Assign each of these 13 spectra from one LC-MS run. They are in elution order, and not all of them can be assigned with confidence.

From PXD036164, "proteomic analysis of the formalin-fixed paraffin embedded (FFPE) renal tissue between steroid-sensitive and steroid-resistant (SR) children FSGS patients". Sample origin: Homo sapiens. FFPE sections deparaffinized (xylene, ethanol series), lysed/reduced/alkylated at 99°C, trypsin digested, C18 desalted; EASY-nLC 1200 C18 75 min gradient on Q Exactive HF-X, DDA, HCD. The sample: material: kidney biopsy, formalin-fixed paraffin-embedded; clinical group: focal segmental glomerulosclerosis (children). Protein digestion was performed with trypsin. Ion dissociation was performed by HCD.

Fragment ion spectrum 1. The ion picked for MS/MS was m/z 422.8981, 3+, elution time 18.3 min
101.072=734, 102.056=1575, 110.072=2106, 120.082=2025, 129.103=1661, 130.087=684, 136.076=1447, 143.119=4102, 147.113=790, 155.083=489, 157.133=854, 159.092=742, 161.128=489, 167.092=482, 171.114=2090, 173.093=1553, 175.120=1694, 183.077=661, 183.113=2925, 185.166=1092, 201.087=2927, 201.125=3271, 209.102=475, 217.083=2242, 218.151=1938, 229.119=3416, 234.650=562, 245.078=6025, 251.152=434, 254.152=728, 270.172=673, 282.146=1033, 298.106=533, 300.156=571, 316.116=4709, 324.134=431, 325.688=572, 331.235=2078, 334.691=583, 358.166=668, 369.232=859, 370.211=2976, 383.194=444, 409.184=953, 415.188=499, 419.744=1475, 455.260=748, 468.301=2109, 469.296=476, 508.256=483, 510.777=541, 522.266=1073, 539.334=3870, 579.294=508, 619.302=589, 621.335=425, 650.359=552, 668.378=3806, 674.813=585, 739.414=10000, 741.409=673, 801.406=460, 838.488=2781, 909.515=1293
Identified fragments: none
Candidates: no peptide assigned

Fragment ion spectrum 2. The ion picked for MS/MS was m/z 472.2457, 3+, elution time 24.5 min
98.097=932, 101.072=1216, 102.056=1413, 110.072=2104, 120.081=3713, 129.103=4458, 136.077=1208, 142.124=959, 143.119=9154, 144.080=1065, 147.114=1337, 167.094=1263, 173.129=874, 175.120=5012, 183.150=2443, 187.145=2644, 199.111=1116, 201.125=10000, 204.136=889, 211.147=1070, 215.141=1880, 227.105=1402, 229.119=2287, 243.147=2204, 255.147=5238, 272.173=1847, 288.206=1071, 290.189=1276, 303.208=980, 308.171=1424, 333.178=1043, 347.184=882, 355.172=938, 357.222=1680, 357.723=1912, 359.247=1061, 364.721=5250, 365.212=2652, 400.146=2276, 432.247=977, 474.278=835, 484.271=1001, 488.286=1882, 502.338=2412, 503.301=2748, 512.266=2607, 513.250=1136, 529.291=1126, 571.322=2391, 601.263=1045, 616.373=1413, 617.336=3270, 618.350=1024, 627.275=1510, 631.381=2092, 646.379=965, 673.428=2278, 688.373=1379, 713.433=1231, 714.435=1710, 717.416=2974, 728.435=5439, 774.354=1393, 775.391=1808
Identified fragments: {"101.072": "imm Q", "102.056": "imm E", "110.072": "imm H", "120.081": "imm F", "167.094": "a1", "175.120": "y1", "288.206": "y2", "308.171": "b2", "347.184": "b3-H2O", "355.172": "b6-H2O 2+", "359.247": "y3", "484.271": "a4", "488.286": "y4", "512.266": "b4", "617.336": "y5", "688.373": "y6", "775.391": "y7"}
Candidates:
1. H[+57.0215]LGFQSAEEALR (weak, 40%)
2. [+57.0215]-HLGFQSAEEALR (very weak, 35%)

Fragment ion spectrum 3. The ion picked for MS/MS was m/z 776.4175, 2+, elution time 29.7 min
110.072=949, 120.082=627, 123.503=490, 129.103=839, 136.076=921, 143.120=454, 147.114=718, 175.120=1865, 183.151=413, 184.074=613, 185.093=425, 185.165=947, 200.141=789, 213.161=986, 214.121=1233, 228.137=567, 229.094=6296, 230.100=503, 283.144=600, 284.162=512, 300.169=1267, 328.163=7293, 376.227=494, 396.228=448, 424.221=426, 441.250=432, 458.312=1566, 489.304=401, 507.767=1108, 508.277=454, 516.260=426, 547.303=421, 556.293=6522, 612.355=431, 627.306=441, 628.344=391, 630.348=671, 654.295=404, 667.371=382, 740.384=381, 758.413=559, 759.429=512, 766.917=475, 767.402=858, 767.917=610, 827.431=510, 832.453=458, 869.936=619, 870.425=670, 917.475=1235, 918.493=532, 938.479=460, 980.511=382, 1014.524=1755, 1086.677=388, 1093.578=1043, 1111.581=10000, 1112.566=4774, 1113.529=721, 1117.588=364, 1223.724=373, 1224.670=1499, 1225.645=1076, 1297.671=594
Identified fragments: {"175.120": "y1", "185.165": "int(VL-CO)", "213.161": "int(VL)", "214.121": "int(NV)", "229.094": "b2", "300.169": "a3", "328.163": "b3", "424.221": "b4-NH3", "441.250": "b4", "458.312": "y4", "507.767": "y10 2+", "556.293": "y11 2+", "612.355": "y6-H2O", "767.402": "precursor-H2O 2+", "917.475": "y9", "1014.524": "y10", "1093.578": "y11-H2O", "1111.581": "y11", "1224.670": "y12"}
Candidates:
1. [+57.0215]-GNVLPPGTEGDIGIR (moderate, 70%)

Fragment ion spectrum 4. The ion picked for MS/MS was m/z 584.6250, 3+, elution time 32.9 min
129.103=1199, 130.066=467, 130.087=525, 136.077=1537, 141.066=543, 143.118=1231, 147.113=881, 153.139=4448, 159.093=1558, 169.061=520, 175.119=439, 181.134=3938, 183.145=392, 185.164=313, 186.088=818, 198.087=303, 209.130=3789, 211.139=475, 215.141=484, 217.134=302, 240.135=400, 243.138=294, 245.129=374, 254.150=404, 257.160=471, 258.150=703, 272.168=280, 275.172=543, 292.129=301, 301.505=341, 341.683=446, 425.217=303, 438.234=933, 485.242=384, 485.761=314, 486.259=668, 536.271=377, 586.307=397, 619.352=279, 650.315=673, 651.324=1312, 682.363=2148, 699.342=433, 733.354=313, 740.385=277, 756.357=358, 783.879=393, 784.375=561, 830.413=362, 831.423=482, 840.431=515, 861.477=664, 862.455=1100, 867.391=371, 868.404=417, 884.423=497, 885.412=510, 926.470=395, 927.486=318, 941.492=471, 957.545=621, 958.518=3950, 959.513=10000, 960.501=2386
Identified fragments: {"129.103": "y1-H2O", "130.087": "y1-NH3", "136.077": "imm Y", "147.113": "y1", "159.093": "imm W", "169.061": "b2-NH3", "186.088": "b2", "257.160": "y2-H2O", "258.150": "y2-NH3", "275.172": "y2", "341.683": "y5 2+", "438.234": "y3", "682.363": "y5", "733.354": "y10 2+", "783.879": "y11 2+", "784.375": "y11 2+ iso1", "867.391": "b7-NH3", "884.423": "b7"}
Candidates:
1. ANTYEK[+14.0157]YWPFYQK (moderate, 65%)
2. ANTYE[+14.0157]KYWPFYQK (very weak, 25%)
Protein match: Glycine amidinotransferase, mitochondrial (GATM, P50440)

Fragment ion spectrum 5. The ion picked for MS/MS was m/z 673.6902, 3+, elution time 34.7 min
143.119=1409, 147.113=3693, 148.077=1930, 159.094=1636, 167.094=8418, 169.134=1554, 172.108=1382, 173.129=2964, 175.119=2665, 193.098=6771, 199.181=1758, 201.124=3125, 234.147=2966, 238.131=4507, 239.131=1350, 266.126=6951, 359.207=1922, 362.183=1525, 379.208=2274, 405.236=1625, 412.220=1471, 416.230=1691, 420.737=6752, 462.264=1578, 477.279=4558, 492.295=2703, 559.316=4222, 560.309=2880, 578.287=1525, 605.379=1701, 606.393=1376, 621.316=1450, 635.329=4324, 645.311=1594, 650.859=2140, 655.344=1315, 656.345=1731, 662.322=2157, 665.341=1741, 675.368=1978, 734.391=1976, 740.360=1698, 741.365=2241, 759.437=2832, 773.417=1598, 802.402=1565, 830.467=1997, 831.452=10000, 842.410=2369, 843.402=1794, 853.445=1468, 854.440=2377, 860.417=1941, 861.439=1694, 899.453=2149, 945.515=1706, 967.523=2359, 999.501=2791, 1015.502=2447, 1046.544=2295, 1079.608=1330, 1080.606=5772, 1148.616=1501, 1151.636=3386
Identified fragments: {"175.119": "y1", "359.207": "y3", "559.316": "y5", "662.322": "b5", "741.365": "b6-H2O", "759.437": "y7", "830.467": "y8", "842.410": "b7-H2O", "843.402": "b7-NH3", "860.417": "b7", "945.515": "y9", "1046.544": "y10"}
Candidates:
1. QK[+14.0157]EFDPTITDASLSLPSR (weak, 50%)
2. QKE[+14.0157]FDPTITDASLSLPSR (very weak, 20%)
3. QKEFD[+14.0157]PTITDASLSLPSR (very weak, 15%)
Protein match: Caldesmon (CALD1, Q05682)

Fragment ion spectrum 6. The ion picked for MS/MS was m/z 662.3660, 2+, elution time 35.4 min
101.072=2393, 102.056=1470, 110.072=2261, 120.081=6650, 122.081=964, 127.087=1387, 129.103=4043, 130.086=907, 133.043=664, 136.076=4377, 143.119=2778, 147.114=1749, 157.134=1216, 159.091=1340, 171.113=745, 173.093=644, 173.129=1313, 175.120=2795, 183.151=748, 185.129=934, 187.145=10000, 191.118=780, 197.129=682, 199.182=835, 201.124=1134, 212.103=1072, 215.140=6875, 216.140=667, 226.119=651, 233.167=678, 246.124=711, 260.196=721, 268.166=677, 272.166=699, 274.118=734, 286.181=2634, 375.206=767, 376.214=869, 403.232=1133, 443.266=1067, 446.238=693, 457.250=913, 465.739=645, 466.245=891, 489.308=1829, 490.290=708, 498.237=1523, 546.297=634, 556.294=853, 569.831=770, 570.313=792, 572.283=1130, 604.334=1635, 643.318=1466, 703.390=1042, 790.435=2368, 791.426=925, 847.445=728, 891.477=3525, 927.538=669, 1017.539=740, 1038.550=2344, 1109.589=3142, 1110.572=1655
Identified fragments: none
Candidates: no confident match

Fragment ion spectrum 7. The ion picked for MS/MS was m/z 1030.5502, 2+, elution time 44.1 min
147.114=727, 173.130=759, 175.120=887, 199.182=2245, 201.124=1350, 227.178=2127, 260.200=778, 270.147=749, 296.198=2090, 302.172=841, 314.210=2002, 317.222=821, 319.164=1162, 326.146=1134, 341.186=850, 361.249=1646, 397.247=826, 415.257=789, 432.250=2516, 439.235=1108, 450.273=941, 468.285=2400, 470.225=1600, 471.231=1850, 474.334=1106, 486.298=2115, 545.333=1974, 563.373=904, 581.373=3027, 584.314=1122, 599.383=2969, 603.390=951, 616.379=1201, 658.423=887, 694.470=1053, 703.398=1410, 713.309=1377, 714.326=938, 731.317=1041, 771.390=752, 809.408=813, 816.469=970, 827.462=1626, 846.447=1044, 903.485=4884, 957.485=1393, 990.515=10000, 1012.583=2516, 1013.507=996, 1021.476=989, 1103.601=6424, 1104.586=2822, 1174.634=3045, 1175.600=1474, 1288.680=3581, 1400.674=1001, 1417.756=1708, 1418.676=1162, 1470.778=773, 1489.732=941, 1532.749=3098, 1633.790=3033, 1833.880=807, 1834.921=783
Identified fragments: none
Candidates: no reliable match

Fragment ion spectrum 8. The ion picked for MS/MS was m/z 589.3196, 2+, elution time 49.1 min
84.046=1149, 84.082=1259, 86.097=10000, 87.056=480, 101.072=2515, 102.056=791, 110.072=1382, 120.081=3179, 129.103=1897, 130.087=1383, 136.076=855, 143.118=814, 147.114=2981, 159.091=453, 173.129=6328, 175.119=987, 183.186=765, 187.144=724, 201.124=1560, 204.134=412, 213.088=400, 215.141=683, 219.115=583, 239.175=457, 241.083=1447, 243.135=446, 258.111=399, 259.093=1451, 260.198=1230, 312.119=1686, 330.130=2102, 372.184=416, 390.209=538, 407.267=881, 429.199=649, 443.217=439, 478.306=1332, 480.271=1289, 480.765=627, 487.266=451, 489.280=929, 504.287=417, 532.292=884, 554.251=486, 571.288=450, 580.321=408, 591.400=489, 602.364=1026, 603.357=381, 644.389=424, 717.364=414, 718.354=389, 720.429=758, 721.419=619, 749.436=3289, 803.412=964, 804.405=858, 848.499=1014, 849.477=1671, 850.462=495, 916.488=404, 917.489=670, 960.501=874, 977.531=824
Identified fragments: {"84.046": "imm E-H2O", "86.097": "imm L/I", "87.056": "imm N", "102.056": "imm E", "120.081": "imm F", "175.119": "y1", "241.083": "b2-H2O", "259.093": "b2", "312.119": "b3-H2O", "330.130": "b3", "429.199": "b4", "489.280": "y4", "602.364": "y5", "749.436": "y6", "848.499": "y7", "916.488": "b8"}
Candidates:
1. [+27.9949]-ETAVFINISR (strong, 85%)
Protein match: Glyoxylate reductase/hydroxypyruvate reductase (GRHPR, Q9UBQ7)

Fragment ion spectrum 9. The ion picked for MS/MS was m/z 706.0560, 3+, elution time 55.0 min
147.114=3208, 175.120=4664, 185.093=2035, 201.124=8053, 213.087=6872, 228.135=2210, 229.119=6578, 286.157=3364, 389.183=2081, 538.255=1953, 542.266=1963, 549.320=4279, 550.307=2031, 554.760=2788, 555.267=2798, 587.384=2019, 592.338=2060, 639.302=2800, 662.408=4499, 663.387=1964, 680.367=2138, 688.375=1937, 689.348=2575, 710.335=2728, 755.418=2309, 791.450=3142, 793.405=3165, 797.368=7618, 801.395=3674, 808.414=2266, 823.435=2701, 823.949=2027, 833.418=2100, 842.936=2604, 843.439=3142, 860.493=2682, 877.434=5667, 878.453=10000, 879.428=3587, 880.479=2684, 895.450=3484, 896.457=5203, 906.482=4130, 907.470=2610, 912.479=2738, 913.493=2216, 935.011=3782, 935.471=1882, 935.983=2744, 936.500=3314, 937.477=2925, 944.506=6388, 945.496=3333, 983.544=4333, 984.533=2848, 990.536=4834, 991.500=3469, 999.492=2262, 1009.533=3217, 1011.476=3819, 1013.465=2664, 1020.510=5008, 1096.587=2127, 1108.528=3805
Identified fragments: none
Candidates: unidentified

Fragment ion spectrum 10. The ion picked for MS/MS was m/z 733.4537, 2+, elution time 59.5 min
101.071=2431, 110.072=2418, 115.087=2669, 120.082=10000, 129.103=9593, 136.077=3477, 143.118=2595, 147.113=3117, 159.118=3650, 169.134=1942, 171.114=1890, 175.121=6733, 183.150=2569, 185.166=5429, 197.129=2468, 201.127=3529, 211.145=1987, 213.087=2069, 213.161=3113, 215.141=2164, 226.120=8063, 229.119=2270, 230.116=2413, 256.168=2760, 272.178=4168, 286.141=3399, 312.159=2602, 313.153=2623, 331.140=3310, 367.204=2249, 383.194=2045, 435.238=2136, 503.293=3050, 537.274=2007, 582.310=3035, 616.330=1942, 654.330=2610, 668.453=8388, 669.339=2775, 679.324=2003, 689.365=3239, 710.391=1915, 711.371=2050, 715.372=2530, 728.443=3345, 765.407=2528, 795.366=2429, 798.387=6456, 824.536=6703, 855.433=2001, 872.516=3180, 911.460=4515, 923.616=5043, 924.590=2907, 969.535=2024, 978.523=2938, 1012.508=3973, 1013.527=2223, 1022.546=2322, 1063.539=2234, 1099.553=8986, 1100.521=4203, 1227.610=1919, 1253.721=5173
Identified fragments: {"175.121": "y1", "185.166": "a2", "213.161": "b2", "668.453": "y6", "824.536": "y7", "923.616": "y8", "1253.721": "y11"}
Candidates:
1. LVSGWVK[+27.9949]PIIIGR (weak, 40%)

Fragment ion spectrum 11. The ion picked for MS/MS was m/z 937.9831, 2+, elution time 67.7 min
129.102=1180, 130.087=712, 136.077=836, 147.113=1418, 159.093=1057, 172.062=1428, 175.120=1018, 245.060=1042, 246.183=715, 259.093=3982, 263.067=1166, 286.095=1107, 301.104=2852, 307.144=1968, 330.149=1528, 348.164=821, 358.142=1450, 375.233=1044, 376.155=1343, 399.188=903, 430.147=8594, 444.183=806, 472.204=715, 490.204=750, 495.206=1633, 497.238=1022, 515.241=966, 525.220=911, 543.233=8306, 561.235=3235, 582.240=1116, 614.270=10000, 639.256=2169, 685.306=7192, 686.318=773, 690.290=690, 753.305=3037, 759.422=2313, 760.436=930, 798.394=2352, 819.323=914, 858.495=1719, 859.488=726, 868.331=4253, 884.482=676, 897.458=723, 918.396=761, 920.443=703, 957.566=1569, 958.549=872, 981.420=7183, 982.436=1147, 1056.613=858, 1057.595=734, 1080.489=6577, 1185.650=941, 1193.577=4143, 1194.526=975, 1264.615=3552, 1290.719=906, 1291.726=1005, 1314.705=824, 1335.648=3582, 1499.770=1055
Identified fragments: {"129.102": "y1-H2O", "130.087": "y1-NH3", "147.113": "y1", "245.060": "b2-H2O", "246.183": "y2", "263.067": "b2", "348.164": "a3", "358.142": "b3-H2O", "376.155": "b3", "490.204": "b4", "497.238": "b5-CH4SO", "543.233": "b5-H2O", "561.235": "b5", "690.290": "b6", "759.422": "y7", "819.323": "b7", "858.495": "y8", "918.396": "b8", "957.566": "y9", "1056.613": "y10", "1185.650": "y11", "1314.705": "y12", "1499.770": "y14"}
Candidates:
1. [+27.9949]-M[+15.9949]SINAEEVVVGDLVEVK (strong, 90%)
Protein match: Sodium/potassium-transporting ATPase subunit alpha-1 (ATP1A1, P05023)

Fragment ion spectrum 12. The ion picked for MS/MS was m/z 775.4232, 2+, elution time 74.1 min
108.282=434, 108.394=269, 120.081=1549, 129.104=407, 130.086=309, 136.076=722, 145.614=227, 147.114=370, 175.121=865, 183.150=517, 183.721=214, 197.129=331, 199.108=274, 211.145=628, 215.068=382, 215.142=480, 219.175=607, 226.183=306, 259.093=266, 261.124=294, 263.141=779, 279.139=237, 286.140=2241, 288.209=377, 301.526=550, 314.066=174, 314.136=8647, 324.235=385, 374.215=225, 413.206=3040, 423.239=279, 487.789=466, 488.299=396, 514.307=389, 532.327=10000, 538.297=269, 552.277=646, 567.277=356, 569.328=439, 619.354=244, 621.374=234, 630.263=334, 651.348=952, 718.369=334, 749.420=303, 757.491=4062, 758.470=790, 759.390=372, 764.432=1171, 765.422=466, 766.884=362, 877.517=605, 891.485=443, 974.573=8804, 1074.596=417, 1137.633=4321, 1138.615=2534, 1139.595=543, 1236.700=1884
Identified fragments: {"120.081": "imm F", "136.076": "imm Y", "175.121": "y1", "183.150": "int(PI-CO)", "211.145": "int(PI)", "215.068": "b2", "261.124": "int(YP)", "263.141": "int(VY)", "286.140": "a3", "314.136": "b3", "413.206": "b4", "423.239": "y3", "487.789": "y8 2+", "552.277": "y4", "569.328": "y9 2+", "651.348": "y5", "764.432": "y6", "877.517": "y7", "974.573": "y8", "1137.633": "y9", "1236.700": "y10"}
Candidates:
1. [+27.9949]-DAVVYPILVEFTR (moderate, 80%)

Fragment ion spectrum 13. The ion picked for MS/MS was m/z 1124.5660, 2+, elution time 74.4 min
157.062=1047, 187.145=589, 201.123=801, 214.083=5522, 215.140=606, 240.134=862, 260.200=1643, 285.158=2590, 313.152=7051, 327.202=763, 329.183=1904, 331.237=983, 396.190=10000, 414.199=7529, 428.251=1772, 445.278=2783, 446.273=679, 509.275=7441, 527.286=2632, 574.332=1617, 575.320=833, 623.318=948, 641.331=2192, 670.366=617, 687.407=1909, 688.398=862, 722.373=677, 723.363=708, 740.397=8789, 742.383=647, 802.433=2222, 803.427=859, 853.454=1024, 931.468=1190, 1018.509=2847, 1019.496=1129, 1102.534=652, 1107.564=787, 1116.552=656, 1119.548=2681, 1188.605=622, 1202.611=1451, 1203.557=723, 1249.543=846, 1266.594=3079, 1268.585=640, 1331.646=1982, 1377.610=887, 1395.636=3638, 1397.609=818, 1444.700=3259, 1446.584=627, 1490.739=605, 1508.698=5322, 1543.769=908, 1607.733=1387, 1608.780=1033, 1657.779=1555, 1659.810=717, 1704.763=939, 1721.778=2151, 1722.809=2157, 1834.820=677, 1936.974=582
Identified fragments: {"157.062": "b2", "187.145": "int(TL-CO)", "201.123": "int(VT)", "214.083": "b3", "215.140": "int(TL)", "260.200": "y2", "285.158": "a4", "313.152": "b4", "327.202": "int(LNV)", "329.183": "int(TLN)", "331.237": "y3", "396.190": "b5-H2O", "414.199": "b5", "428.251": "y4-NH3", "445.278": "y4", "509.275": "b6-H2O", "527.286": "b6", "623.318": "b7-H2O", "641.331": "b7", "687.407": "y6", "723.363": "b8-NH3", "740.397": "b8", "802.433": "y7", "1018.509": "y9", "1102.534": "y10-NH3", "1119.548": "y10", "1266.594": "y11", "1331.646": "y12-CH4SO", "1395.636": "y12", "1657.779": "b16-NH3"}
Candidates:
1. [+27.9949]-GAGVTLNVLEM[+15.9949]TSEDLENALK (strong, 90%)